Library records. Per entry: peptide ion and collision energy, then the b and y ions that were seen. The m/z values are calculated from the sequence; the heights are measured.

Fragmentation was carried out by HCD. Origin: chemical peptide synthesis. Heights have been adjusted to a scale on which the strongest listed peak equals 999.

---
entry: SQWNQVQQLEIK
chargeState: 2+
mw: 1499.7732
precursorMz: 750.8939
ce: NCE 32
peaks:
  - [147.113, 220, "y1"]
  - [216.098, 999, "b2"]
  - [260.197, 300, "y2"]
  - [389.239, 180, "y3"]
  - [402.177, 140, "b3"]
  - [493.287, 10, "y8²⁺"]
  - [502.324, 230, "y4"]
  - [516.220, 90, "b4"]
  - [630.382, 210, "y5"]
  - [643.349, 20, "y10²⁺"]
  - [644.279, 80, "b5"]
  - [743.347, 40, "b6"]
  - [758.441, 360, "y6"]
  - [857.509, 350, "y7"]
  - [985.568, 180, "y8"]
  - [1099.611, 330, "y9"]
  - [1285.690, 240, "y10"]

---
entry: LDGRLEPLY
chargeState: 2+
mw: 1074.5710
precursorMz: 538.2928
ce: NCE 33
peaks:
  - [182.081, 669, "y1"]
  - [229.118, 90, "b2"]
  - [295.165, 80, "y2"]
  - [342.687, 90, "b6²⁺"]
  - [391.214, 500, "b7²⁺"]
  - [392.218, 170, "y3"]
  - [442.241, 80, "b4"]
  - [447.756, 40, "b8²⁺"]
  - [555.325, 70, "b5"]
  - [684.367, 999, "b6"]
  - [781.420, 250, "b7"]
  - [847.467, 140, "y7"]
  - [894.504, 649, "b8"]
  - [962.494, 150, "y8"]

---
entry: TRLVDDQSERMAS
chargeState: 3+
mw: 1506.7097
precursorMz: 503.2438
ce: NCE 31
peaks:
  - [106.050, 410, "y1"]
  - [177.087, 130, "y2"]
  - [186.124, 30, "b3²⁺"]
  - [258.156, 290, "b2"]
  - [293.171, 80, "b5²⁺"]
  - [340.655, 40, "y6²⁺"]
  - [350.685, 180, "b6²⁺"]
  - [371.240, 240, "b3"]
  - [414.714, 40, "b7²⁺"]
  - [458.230, 30, "b8²⁺"]
  - [464.229, 200, "y4"]
  - [470.309, 509, "b4"]
  - [585.336, 579, "b5"]
  - [593.271, 400, "y5"]
  - [600.802, 649, "b10²⁺"]
  - [666.322, 330, "b11²⁺"]
  - [680.303, 999, "y6"]
  - [700.362, 619, "b6"]
  - [701.841, 380, "b12²⁺"]
  - [808.362, 40, "y7"]
  - [828.421, 150, "b7"]
  - [915.453, 20, "b8"]

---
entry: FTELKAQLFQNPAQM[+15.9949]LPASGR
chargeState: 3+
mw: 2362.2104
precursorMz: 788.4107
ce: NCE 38
peaks:
  - [175.119, 330, "y1"]
  - [232.140, 50, "y2"]
  - [244.135, 40, "y5²⁺"]
  - [249.123, 160, "b2"]
  - [319.172, 50, "y3"]
  - [378.166, 190, "b3"]
  - [390.210, 70, "y4"]
  - [487.262, 999, "y5"]
  - [491.250, 60, "b4"]
  - [522.269, 120, "y10²⁺"]
  - [600.346, 350, "y6"]
  - [690.382, 60, "b6"]
  - [747.382, 140, "y7"]
  - [818.441, 140, "b7"]
  - [875.440, 180, "y8"]
  - [931.525, 140, "b8"]
  - [946.477, 110, "y9"]
  - [1043.530, 220, "y10"]
  - [1157.573, 60, "y11"]

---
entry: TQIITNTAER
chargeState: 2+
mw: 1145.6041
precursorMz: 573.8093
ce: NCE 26
peaks:
  - [175.119, 40, "y1"]
  - [230.114, 999, "b2"]
  - [304.162, 20, "y2"]
  - [343.198, 410, "b3"]
  - [375.199, 30, "y3"]
  - [456.282, 70, "b4"]
  - [459.256, 20, "y8²⁺"]
  - [476.246, 100, "y4"]
  - [523.285, 20, "y9²⁺"]
  - [557.329, 20, "b5"]
  - [590.289, 170, "y5"]
  - [691.337, 559, "y6"]
  - [804.421, 719, "y7"]
  - [917.505, 999, "y8"]

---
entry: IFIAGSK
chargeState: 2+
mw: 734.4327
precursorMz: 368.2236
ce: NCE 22
peaks:
  - [147.113, 10, "y1"]
  - [234.145, 20, "y2"]
  - [261.160, 310, "b2"]
  - [291.166, 80, "y3"]
  - [311.682, 20, "y6²⁺"]
  - [362.203, 220, "y4"]
  - [374.244, 20, "b3"]
  - [475.287, 999, "y5"]
  - [622.356, 599, "y6"]

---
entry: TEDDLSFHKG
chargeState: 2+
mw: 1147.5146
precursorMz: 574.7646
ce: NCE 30
peaks:
  - [204.134, 220, "y2"]
  - [231.098, 769, "b2"]
  - [341.193, 240, "y3"]
  - [344.692, 30, "y6²⁺"]
  - [346.124, 130, "b3"]
  - [402.206, 40, "y7²⁺"]
  - [459.719, 110, "y8²⁺"]
  - [461.151, 180, "b4"]
  - [488.262, 120, "y4"]
  - [524.241, 110, "y9²⁺"]
  - [537.249, 40, "b9²⁺"]
  - [575.294, 939, "y5"]
  - [688.378, 240, "y6"]
  - [803.405, 250, "y7"]
  - [918.432, 999, "y8"]
  - [1047.474, 100, "y9"]

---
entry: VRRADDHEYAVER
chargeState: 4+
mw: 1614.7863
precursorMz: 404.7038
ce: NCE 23
peaks:
  - [175.119, 38, "y1"]
  - [284.147, 77, "b7³⁺"]
  - [304.162, 154, "y2"]
  - [319.169, 38, "y5²⁺"]
  - [327.162, 307, "b8³⁺"]
  - [357.188, 154, "b6²⁺"]
  - [381.516, 230, "b9³⁺"]
  - [403.230, 307, "y3"]
  - [405.195, 999, "b10³⁺"]
  - [425.718, 538, "b7²⁺"]
  - [474.267, 423, "y4"]
  - [490.239, 461, "b8²⁺"]
  - [571.771, 77, "b9²⁺"]
  - [607.289, 77, "b10²⁺"]
  - [637.330, 154, "y5"]

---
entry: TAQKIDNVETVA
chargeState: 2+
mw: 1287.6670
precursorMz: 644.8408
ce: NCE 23
peaks:
  - [173.092, 111, "b2"]
  - [189.123, 333, "y2"]
  - [290.171, 111, "y3"]
  - [301.151, 67, "b3"]
  - [419.214, 89, "y4"]
  - [429.246, 67, "b4"]
  - [435.738, 133, "b8²⁺"]
  - [500.259, 466, "b9²⁺"]
  - [518.282, 22, "y5"]
  - [550.783, 999, "b10²⁺"]
  - [558.798, 44, "y10²⁺"]
  - [600.317, 155, "b11²⁺"]
  - [657.357, 67, "b6"]
  - [771.400, 111, "b7"]
  - [870.468, 311, "b8"]
  - [988.531, 111, "y9"]
  - [999.511, 355, "b9"]
  - [1100.558, 444, "b10"]
  - [1116.589, 44, "y10"]